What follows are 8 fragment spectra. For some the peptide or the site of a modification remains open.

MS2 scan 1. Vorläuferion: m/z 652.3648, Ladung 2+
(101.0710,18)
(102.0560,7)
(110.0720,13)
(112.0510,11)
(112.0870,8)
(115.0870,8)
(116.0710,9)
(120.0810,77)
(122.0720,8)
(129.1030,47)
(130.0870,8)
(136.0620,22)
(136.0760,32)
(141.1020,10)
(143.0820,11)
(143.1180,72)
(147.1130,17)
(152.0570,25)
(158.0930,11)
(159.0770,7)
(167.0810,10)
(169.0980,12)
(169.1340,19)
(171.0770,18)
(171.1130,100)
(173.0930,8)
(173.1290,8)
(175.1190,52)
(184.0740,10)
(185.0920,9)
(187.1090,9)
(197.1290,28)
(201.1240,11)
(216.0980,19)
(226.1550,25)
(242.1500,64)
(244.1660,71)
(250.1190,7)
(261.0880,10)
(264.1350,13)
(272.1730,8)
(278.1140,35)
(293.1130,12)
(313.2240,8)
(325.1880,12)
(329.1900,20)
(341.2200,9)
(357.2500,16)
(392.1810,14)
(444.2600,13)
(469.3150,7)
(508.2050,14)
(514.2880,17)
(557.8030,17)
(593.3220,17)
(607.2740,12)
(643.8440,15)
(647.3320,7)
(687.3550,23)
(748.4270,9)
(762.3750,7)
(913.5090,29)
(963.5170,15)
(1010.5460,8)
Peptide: LRAIRSVS[Phospho]PPK (confidence 0.30); else LRAIRS[Phospho]VSPPK (confidence 0.15); else none of these (confidence 0.55)
Labelled peaks, taking the likeliest candidate:
(101.0710,18) = n/a
(102.0560,7) = n/a
(110.0720,13) = n/a
(112.0510,11) = n/a
(112.0870,8) = imm R-NH3
(115.0870,8) = n/a
(116.0710,9) = n/a
(120.0810,77) = n/a
(122.0720,8) = n/a
(129.1030,47) = y(1)-H2O
(130.0870,8) = y(1)-NH3
(136.0620,22) = n/a
(136.0760,32) = n/a
(141.1020,10) = n/a
(143.0820,11) = n/a
(143.1180,72) = n/a
(147.1130,17) = y(1)
(152.0570,25) = n/a
(158.0930,11) = n/a
(159.0770,7) = n/a
(167.0810,10) = n/a
(169.0980,12) = n/a
(169.1340,19) = n/a
(171.0770,18) = n/a
(171.1130,100) = n/a
(173.0930,8) = n/a
(173.1290,8) = n/a
(175.1190,52) = n/a
(184.0740,10) = n/a
(185.0920,9) = n/a
(187.1090,9) = n/a
(197.1290,28) = n/a
(201.1240,11) = n/a
(216.0980,19) = n/a
(226.1550,25) = y(2)-H2O
(242.1500,64) = n/a
(244.1660,71) = y(2)
(250.1190,7) = n/a
(261.0880,10) = n/a
(264.1350,13) = n/a
(272.1730,8) = n/a
(278.1140,35) = n/a
(293.1130,12) = n/a
(313.2240,8) = n/a
(325.1880,12) = n/a
(329.1900,20) = n/a
(341.2200,9) = y(3)
(357.2500,16) = n/a
(392.1810,14) = n/a
(444.2600,13) = n/a
(469.3150,7) = n/a
(508.2050,14) = n/a
(514.2880,17) = n/a
(557.8030,17) = n/a
(593.3220,17) = n/a
(607.2740,12) = n/a
(643.8440,15) = n/a
(647.3320,7) = n/a
(687.3550,23) = n/a
(748.4270,9) = n/a
(762.3750,7) = n/a
(913.5090,29) = n/a
(963.5170,15) = b(8)
(1010.5460,8) = n/a

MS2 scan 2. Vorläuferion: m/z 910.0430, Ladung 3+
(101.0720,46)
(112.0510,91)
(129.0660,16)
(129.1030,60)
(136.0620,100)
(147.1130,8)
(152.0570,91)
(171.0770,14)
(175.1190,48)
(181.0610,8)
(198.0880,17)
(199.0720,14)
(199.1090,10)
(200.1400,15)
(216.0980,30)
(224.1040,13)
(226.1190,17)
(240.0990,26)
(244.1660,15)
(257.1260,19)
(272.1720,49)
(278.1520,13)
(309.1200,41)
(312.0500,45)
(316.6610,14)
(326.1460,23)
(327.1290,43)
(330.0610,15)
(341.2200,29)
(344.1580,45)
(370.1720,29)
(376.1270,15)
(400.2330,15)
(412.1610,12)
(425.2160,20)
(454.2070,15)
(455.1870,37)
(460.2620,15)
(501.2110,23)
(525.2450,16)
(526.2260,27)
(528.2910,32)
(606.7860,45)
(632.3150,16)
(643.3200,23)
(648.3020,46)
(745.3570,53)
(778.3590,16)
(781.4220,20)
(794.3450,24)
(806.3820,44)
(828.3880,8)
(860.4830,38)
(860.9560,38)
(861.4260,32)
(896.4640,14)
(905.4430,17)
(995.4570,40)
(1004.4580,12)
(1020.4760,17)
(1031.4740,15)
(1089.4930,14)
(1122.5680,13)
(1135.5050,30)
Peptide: QSQQAPGSGAMPPT[Phospho]PIGS[Phospho]EDGDRER (confidence 0.90)
Mass error: +2.7 ppm
Labelled peaks:
(101.0720,46) = a(1)
(112.0510,91) = n/a
(129.0660,16) = n/a
(129.1030,60) = n/a
(136.0620,100) = n/a
(147.1130,8) = n/a
(152.0570,91) = n/a
(171.0770,14) = n/a
(175.1190,48) = y(1)
(181.0610,8) = n/a
(198.0880,17) = b(2)-H2O
(199.0720,14) = b(2)-NH3
(199.1090,10) = n/a
(200.1400,15) = n/a
(216.0980,30) = b(2)
(224.1040,13) = n/a
(226.1190,17) = APG internal
(240.0990,26) = n/a
(244.1660,15) = n/a
(257.1260,19) = n/a
(272.1720,49) = n/a
(278.1520,13) = n/a
(309.1200,41) = n/a
(312.0500,45) = n/a
(316.6610,14) = y(5)^2
(326.1460,23) = b(3)-H2O
(327.1290,43) = b(3)-NH3
(330.0610,15) = n/a
(341.2200,29) = n/a
(344.1580,45) = b(3)
(370.1720,29) = PGSGA internal
(376.1270,15) = PPT[Phospho] internal
(400.2330,15) = n/a
(412.1610,12) = n/a
(425.2160,20) = QQAP internal
(454.2070,15) = b(4)-H2O
(455.1870,37) = b(4)-NH3
(460.2620,15) = y(3)
(501.2110,23) = PGSGAM internal
(525.2450,16) = b(5)-H2O
(526.2260,27) = b(5)-NH3
(528.2910,32) = n/a
(606.7860,45) = y(11)-H3PO4^2
(632.3150,16) = y(5)
(643.3200,23) = n/a
(648.3020,46) = n/a
(745.3570,53) = n/a
(778.3590,16) = n/a
(781.4220,20) = n/a
(794.3450,24) = y(14)-H3PO4^2
(806.3820,44) = n/a
(828.3880,8) = n/a
(860.4830,38) = n/a
(860.9560,38) = n/a
(861.4260,32) = n/a
(896.4640,14) = n/a
(905.4430,17) = n/a
(995.4570,40) = n/a
(1004.4580,12) = n/a
(1020.4760,17) = n/a
(1031.4740,15) = n/a
(1089.4930,14) = n/a
(1122.5680,13) = n/a
(1135.5050,30) = n/a

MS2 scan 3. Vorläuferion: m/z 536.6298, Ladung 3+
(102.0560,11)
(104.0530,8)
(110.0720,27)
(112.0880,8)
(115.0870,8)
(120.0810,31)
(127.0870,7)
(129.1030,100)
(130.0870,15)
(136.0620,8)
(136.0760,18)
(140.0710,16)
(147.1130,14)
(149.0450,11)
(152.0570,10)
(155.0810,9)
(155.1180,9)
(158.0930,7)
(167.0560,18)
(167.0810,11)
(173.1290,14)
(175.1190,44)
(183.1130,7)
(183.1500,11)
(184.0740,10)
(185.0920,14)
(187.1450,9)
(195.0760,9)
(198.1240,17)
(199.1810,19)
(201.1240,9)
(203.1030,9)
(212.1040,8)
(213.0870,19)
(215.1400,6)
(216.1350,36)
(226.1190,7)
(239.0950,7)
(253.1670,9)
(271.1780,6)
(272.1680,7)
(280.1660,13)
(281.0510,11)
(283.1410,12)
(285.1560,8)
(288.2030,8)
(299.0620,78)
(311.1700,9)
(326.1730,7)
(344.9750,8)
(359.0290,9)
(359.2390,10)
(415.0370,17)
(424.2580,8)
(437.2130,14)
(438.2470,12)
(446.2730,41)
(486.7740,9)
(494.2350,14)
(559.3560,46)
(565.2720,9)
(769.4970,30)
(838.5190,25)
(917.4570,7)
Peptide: ETLISKS[Phospho]PILSALR (confidence 0.85); else ETLIS[Phospho]KSPILSALR (confidence 0.05); else ET[Phospho]LISKSPILSALR (confidence 0.05)
Mass error: -1.2 ppm
Labelled peaks, taking the likeliest candidate:
(102.0560,11) = a(1)
(104.0530,8) = n/a
(110.0720,27) = n/a
(112.0880,8) = imm R-NH3
(115.0870,8) = n/a
(120.0810,31) = n/a
(127.0870,7) = n/a
(129.1030,100) = n/a
(130.0870,15) = n/a
(136.0620,8) = n/a
(136.0760,18) = n/a
(140.0710,16) = n/a
(147.1130,14) = n/a
(149.0450,11) = n/a
(152.0570,10) = n/a
(155.0810,9) = n/a
(155.1180,9) = n/a
(158.0930,7) = y(1)-NH3
(167.0560,18) = n/a
(167.0810,11) = n/a
(173.1290,14) = n/a
(175.1190,44) = y(1)
(183.1130,7) = n/a
(183.1500,11) = n/a
(184.0740,10) = n/a
(185.0920,14) = n/a
(187.1450,9) = n/a
(195.0760,9) = n/a
(198.1240,17) = n/a
(199.1810,19) = n/a
(201.1240,9) = n/a
(203.1030,9) = a(2)
(212.1040,8) = n/a
(213.0870,19) = b(2)-H2O
(215.1400,6) = n/a
(216.1350,36) = n/a
(226.1190,7) = n/a
(239.0950,7) = n/a
(253.1670,9) = n/a
(271.1780,6) = y(2)-NH3
(272.1680,7) = n/a
(280.1660,13) = n/a
(281.0510,11) = n/a
(283.1410,12) = n/a
(285.1560,8) = n/a
(288.2030,8) = y(2)
(299.0620,78) = n/a
(311.1700,9) = n/a
(326.1730,7) = b(3)-H2O
(344.9750,8) = n/a
(359.0290,9) = n/a
(359.2390,10) = y(3)
(415.0370,17) = n/a
(424.2580,8) = n/a
(437.2130,14) = n/a
(438.2470,12) = n/a
(446.2730,41) = y(4)
(486.7740,9) = n/a
(494.2350,14) = n/a
(559.3560,46) = y(5)
(565.2720,9) = n/a
(769.4970,30) = y(7)
(838.5190,25) = y(8)-H3PO4
(917.4570,7) = n/a

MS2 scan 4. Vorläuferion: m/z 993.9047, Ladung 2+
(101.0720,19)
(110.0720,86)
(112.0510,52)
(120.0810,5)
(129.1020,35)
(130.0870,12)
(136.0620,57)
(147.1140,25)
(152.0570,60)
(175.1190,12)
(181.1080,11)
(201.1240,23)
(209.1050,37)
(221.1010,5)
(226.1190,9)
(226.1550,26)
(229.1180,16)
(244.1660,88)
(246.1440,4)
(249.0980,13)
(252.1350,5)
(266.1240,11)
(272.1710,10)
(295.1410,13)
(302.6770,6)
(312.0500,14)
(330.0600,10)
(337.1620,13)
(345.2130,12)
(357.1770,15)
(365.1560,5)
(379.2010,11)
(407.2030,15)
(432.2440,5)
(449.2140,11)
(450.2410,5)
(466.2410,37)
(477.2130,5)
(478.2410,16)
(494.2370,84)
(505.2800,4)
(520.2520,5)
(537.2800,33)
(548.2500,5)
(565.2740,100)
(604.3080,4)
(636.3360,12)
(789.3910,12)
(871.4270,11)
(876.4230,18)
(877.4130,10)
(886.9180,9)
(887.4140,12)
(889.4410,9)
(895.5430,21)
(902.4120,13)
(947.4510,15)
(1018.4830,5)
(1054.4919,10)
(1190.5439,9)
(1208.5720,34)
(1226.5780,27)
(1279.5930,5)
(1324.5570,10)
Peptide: DIQHAPGS[Phospho]NPS[Phospho]SGFSTPK (confidence 0.55); else DIQHAPGS[Phospho]NPSS[Phospho]GFSTPK (confidence 0.40)
Labelled peaks, taking the likeliest candidate:
(101.0720,19) = imm Q
(110.0720,86) = imm H
(112.0510,52) = n/a
(120.0810,5) = imm F
(129.1020,35) = y(1)-H2O
(130.0870,12) = y(1)-NH3
(136.0620,57) = n/a
(147.1140,25) = y(1)
(152.0570,60) = n/a
(175.1190,12) = n/a
(181.1080,11) = HA-CO internal
(201.1240,23) = a(2)
(209.1050,37) = HA internal
(221.1010,5) = n/a
(226.1190,9) = APG internal
(226.1550,26) = y(2)-H2O
(229.1180,16) = b(2)
(244.1660,88) = y(2)
(246.1440,4) = n/a
(249.0980,13) = n/a
(252.1350,5) = n/a
(266.1240,11) = QH internal
(272.1710,10) = n/a
(295.1410,13) = n/a
(302.6770,6) = n/a
(312.0500,14) = n/a
(330.0600,10) = n/a
(337.1620,13) = QHA internal
(345.2130,12) = y(3)
(357.1770,15) = b(3)
(365.1560,5) = n/a
(379.2010,11) = n/a
(407.2030,15) = n/a
(432.2440,5) = y(4)
(449.2140,11) = n/a
(450.2410,5) = n/a
(466.2410,37) = a(4)
(477.2130,5) = b(4)-NH3
(478.2410,16) = n/a
(494.2370,84) = b(4)
(505.2800,4) = n/a
(520.2520,5) = n/a
(537.2800,33) = a(5)
(548.2500,5) = b(5)-NH3
(565.2740,100) = b(5)
(604.3080,4) = n/a
(636.3360,12) = y(6)
(789.3910,12) = n/a
(871.4270,11) = n/a
(876.4230,18) = n/a
(877.4130,10) = n/a
(886.9180,9) = n/a
(887.4140,12) = n/a
(889.4410,9) = y(9)-H3PO4
(895.5430,21) = n/a
(902.4120,13) = b(9)-H3PO4
(947.4510,15) = n/a
(1018.4830,5) = n/a
(1054.4919,10) = n/a
(1190.5439,9) = n/a
(1208.5720,34) = n/a
(1226.5780,27) = n/a
(1279.5930,5) = n/a
(1324.5570,10) = y(13)-H3PO4

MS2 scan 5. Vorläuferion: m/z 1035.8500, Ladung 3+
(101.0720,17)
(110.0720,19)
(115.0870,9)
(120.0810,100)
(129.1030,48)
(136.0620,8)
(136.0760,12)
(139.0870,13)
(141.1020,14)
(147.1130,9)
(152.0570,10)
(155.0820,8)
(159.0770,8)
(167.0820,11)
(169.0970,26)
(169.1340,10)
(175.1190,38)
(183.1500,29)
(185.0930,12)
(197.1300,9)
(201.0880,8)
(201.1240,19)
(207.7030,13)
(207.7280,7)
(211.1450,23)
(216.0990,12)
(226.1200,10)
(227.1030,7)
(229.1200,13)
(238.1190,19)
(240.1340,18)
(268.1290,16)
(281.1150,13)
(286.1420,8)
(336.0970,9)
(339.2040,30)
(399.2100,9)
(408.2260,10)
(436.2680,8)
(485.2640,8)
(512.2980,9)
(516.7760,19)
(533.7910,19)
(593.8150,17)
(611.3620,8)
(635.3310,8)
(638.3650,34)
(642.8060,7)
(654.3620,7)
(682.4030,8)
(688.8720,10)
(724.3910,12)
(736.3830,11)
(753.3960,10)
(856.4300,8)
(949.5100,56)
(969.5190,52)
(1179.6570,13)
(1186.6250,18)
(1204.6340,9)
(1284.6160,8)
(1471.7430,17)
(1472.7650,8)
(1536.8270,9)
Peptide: KLGHSEFGLPIQSAAPSTPGT[Phospho]PVDSTFKR (confidence 0.90)
Mass error: -1.6 ppm
Labelled peaks:
(101.0720,17) = imm Q
(110.0720,19) = imm H
(115.0870,9) = n/a
(120.0810,100) = imm F
(129.1030,48) = n/a
(136.0620,8) = n/a
(136.0760,12) = n/a
(139.0870,13) = n/a
(141.1020,14) = b(3)-H2O^2
(147.1130,9) = n/a
(152.0570,10) = n/a
(155.0820,8) = PG internal
(159.0770,8) = SA internal
(167.0820,11) = PS-H2O internal
(169.0970,26) = AP internal
(169.1340,10) = PV-CO internal
(175.1190,38) = y(1)
(183.1500,29) = LP-CO internal
(185.0930,12) = PS internal
(197.1300,9) = PV internal
(201.0880,8) = n/a
(201.1240,19) = n/a
(207.7030,13) = n/a
(207.7280,7) = n/a
(211.1450,23) = LP internal
(216.0990,12) = QS internal
(226.1200,10) = n/a
(227.1030,7) = n/a
(229.1200,13) = n/a
(238.1190,19) = n/a
(240.1340,18) = AAP internal
(268.1290,16) = PST-H2O internal
(281.1150,13) = n/a
(286.1420,8) = PST internal
(336.0970,9) = PGT[Phospho] internal
(339.2040,30) = PIQ internal
(399.2100,9) = n/a
(408.2260,10) = n/a
(436.2680,8) = b(4)
(485.2640,8) = b(9)^2
(512.2980,9) = n/a
(516.7760,19) = y(9)-H3PO4^2
(533.7910,19) = b(10)^2
(593.8150,17) = y(11)-H3PO4^2
(611.3620,8) = n/a
(635.3310,8) = n/a
(638.3650,34) = y(5)
(642.8060,7) = y(11)^2
(654.3620,7) = b(12)^2
(682.4030,8) = n/a
(688.8720,10) = b(13)-H2O^2
(724.3910,12) = b(14)-H2O^2
(736.3830,11) = y(14)-H3PO4^2
(753.3960,10) = y(6)
(856.4300,8) = b(8)
(949.5100,56) = y(8)
(969.5190,52) = b(9)
(1179.6570,13) = b(11)
(1186.6250,18) = y(11)-H3PO4
(1204.6340,9) = n/a
(1284.6160,8) = y(11)
(1471.7430,17) = n/a
(1472.7650,8) = n/a
(1536.8270,9) = b(15)

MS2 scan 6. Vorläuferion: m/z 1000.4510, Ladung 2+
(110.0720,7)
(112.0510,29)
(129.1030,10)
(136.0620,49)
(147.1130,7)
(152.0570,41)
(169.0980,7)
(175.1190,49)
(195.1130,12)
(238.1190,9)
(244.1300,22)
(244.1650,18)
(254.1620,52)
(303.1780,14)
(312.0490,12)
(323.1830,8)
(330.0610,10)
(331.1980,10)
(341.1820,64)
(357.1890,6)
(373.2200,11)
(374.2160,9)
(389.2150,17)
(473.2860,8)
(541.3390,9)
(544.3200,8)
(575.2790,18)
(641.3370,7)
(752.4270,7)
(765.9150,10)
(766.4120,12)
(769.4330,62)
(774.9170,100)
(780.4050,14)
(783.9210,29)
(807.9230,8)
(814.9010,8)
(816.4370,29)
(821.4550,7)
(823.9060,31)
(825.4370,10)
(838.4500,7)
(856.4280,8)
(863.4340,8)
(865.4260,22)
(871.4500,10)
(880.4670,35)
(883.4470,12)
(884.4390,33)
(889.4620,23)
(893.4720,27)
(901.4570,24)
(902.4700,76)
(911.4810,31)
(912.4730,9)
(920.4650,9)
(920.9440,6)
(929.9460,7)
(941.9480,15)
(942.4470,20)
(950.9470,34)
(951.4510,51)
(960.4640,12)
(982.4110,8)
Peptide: ATT[Phospho]PGLTGRES[Phospho]PQAVAGAR (confidence 0.90); else AT[Phospho]TPGLTGRES[Phospho]PQAVAGAR (confidence 0.10)
Mass error: -2.5 ppm
Labelled peaks, taking the likeliest candidate:
(110.0720,7) = n/a
(112.0510,29) = n/a
(129.1030,10) = n/a
(136.0620,49) = n/a
(147.1130,7) = n/a
(152.0570,41) = n/a
(169.0980,7) = n/a
(175.1190,49) = y(1)
(195.1130,12) = n/a
(238.1190,9) = n/a
(244.1300,22) = n/a
(244.1650,18) = n/a
(254.1620,52) = n/a
(303.1780,14) = y(3)
(312.0490,12) = n/a
(323.1830,8) = n/a
(330.0610,10) = n/a
(331.1980,10) = n/a
(341.1820,64) = n/a
(357.1890,6) = y(4)-NH3
(373.2200,11) = n/a
(374.2160,9) = y(4)
(389.2150,17) = n/a
(473.2860,8) = y(5)
(541.3390,9) = n/a
(544.3200,8) = y(6)
(575.2790,18) = n/a
(641.3370,7) = y(13)-H3PO4^2
(752.4270,7) = n/a
(765.9150,10) = n/a
(766.4120,12) = n/a
(769.4330,62) = y(8)
(774.9170,100) = y(16)-H3PO4^2
(780.4050,14) = n/a
(783.9210,29) = n/a
(807.9230,8) = n/a
(814.9010,8) = y(16)-H2O^2
(816.4370,29) = n/a
(821.4550,7) = n/a
(823.9060,31) = y(16)^2
(825.4370,10) = n/a
(838.4500,7) = y(9)-H3PO4
(856.4280,8) = n/a
(863.4340,8) = n/a
(865.4260,22) = y(17)-H3PO4^2
(871.4500,10) = n/a
(880.4670,35) = n/a
(883.4470,12) = n/a
(884.4390,33) = n/a
(889.4620,23) = n/a
(893.4720,27) = n/a
(901.4570,24) = n/a
(902.4700,76) = n/a
(911.4810,31) = n/a
(912.4730,9) = n/a
(920.4650,9) = n/a
(920.9440,6) = n/a
(929.9460,7) = n/a
(941.9480,15) = n/a
(942.4470,20) = n/a
(950.9470,34) = n/a
(951.4510,51) = n/a
(960.4640,12) = n/a
(982.4110,8) = n/a

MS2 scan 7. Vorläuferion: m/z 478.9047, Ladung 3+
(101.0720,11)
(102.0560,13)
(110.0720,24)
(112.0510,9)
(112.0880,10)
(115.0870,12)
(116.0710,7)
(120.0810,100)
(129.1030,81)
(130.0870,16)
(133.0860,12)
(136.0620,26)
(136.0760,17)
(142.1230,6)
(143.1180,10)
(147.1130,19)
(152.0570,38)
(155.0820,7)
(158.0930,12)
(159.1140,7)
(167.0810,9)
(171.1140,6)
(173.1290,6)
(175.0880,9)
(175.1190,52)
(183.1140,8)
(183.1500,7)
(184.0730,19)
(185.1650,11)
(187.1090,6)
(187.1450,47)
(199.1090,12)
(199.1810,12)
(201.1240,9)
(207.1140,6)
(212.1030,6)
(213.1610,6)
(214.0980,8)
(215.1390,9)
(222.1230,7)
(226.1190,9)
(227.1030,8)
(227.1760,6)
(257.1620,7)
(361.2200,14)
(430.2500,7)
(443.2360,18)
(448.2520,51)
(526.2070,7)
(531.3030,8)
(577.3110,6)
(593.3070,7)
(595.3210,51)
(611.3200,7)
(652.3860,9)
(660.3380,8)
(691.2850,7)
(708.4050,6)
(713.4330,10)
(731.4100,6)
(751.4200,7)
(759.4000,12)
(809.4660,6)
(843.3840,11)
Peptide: KSSAAT[Phospho]TLFSSVR (confidence 0.50); else KSS[Phospho]AATTLFSSVR (confidence 0.20); else KSSAATT[Phospho]LFSSVR (confidence 0.20); else KS[Phospho]SAATTLFSSVR (confidence 0.10)
Labelled peaks, taking the likeliest candidate:
(101.0720,11) = n/a
(102.0560,13) = n/a
(110.0720,24) = n/a
(112.0510,9) = n/a
(112.0880,10) = imm R-NH3
(115.0870,12) = n/a
(116.0710,7) = n/a
(120.0810,100) = imm F
(129.1030,81) = n/a
(130.0870,16) = n/a
(133.0860,12) = n/a
(136.0620,26) = n/a
(136.0760,17) = n/a
(142.1230,6) = n/a
(143.1180,10) = n/a
(147.1130,19) = n/a
(152.0570,38) = n/a
(155.0820,7) = n/a
(158.0930,12) = y(1)-NH3
(159.1140,7) = n/a
(167.0810,9) = n/a
(171.1140,6) = n/a
(173.1290,6) = n/a
(175.0880,9) = n/a
(175.1190,52) = y(1)
(183.1140,8) = n/a
(183.1500,7) = n/a
(184.0730,19) = n/a
(185.1650,11) = n/a
(187.1090,6) = n/a
(187.1450,47) = n/a
(199.1090,12) = b(2)-NH3
(199.1810,12) = n/a
(201.1240,9) = n/a
(207.1140,6) = n/a
(212.1030,6) = n/a
(213.1610,6) = n/a
(214.0980,8) = n/a
(215.1390,9) = n/a
(222.1230,7) = n/a
(226.1190,9) = n/a
(227.1030,8) = n/a
(227.1760,6) = n/a
(257.1620,7) = y(2)-NH3
(361.2200,14) = y(3)
(430.2500,7) = n/a
(443.2360,18) = n/a
(448.2520,51) = y(4)
(526.2070,7) = n/a
(531.3030,8) = n/a
(577.3110,6) = y(5)-H2O
(593.3070,7) = n/a
(595.3210,51) = y(5)
(611.3200,7) = n/a
(652.3860,9) = n/a
(660.3380,8) = n/a
(691.2850,7) = n/a
(708.4050,6) = y(6)
(713.4330,10) = n/a
(731.4100,6) = n/a
(751.4200,7) = n/a
(759.4000,12) = n/a
(809.4660,6) = n/a
(843.3840,11) = n/a

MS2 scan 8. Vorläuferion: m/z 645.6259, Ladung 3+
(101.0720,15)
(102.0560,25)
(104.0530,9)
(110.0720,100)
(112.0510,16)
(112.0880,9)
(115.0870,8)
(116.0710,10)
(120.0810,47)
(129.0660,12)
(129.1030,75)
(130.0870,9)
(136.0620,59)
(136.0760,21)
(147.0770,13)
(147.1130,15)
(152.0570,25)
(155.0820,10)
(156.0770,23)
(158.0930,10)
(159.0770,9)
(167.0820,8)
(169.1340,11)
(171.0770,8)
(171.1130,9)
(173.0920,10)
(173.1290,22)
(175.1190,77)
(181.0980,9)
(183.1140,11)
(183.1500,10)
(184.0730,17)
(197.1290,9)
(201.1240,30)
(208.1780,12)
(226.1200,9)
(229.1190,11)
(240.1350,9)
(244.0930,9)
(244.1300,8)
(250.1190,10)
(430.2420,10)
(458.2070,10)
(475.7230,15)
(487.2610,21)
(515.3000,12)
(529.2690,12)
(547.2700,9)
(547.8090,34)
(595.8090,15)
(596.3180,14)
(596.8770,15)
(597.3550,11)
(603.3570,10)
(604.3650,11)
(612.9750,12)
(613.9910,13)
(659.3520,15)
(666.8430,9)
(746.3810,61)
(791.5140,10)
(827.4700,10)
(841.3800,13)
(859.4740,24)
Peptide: ERGDSINS[Phospho]HISATPSQR (confidence 0.50); else ERGDS[Phospho]INSHISATPSQR (confidence 0.40)
Labelled peaks, taking the likeliest candidate:
(101.0720,15) = imm Q
(102.0560,25) = a(1)
(104.0530,9) = n/a
(110.0720,100) = imm H
(112.0510,16) = n/a
(112.0880,9) = imm R-NH3
(115.0870,8) = n/a
(116.0710,10) = n/a
(120.0810,47) = n/a
(129.0660,12) = n/a
(129.1030,75) = n/a
(130.0870,9) = n/a
(136.0620,59) = n/a
(136.0760,21) = n/a
(147.0770,13) = n/a
(147.1130,15) = n/a
(152.0570,25) = n/a
(155.0820,10) = n/a
(156.0770,23) = n/a
(158.0930,10) = y(1)-NH3
(159.0770,9) = n/a
(167.0820,8) = n/a
(169.1340,11) = n/a
(171.0770,8) = n/a
(171.1130,9) = n/a
(173.0920,10) = n/a
(173.1290,22) = n/a
(175.1190,77) = y(1)
(181.0980,9) = n/a
(183.1140,11) = n/a
(183.1500,10) = n/a
(184.0730,17) = n/a
(197.1290,9) = n/a
(201.1240,30) = n/a
(208.1780,12) = n/a
(226.1200,9) = n/a
(229.1190,11) = n/a
(240.1350,9) = n/a
(244.0930,9) = n/a
(244.1300,8) = y(4)^2
(250.1190,10) = n/a
(430.2420,10) = y(8)^2
(458.2070,10) = b(4)
(475.7230,15) = n/a
(487.2610,21) = y(4)
(515.3000,12) = n/a
(529.2690,12) = n/a
(547.2700,9) = n/a
(547.8090,34) = n/a
(595.8090,15) = n/a
(596.3180,14) = n/a
(596.8770,15) = n/a
(597.3550,11) = n/a
(603.3570,10) = n/a
(604.3650,11) = n/a
(612.9750,12) = parent-H3PO4^3
(613.9910,13) = n/a
(659.3520,15) = y(6)
(666.8430,9) = n/a
(746.3810,61) = y(7)
(791.5140,10) = n/a
(827.4700,10) = n/a
(841.3800,13) = b(8)-H3PO4
(859.4740,24) = y(8)

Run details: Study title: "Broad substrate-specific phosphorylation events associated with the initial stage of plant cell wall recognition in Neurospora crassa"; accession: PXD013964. The sample was prepared from Neurospora crassa. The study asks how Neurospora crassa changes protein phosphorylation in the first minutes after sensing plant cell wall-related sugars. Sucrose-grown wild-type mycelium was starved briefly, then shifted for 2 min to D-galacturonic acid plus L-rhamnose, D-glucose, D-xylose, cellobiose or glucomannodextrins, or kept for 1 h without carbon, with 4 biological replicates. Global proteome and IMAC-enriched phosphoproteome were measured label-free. The protein sample was treated with trypsin for digestion. Spectra from Q Exactive.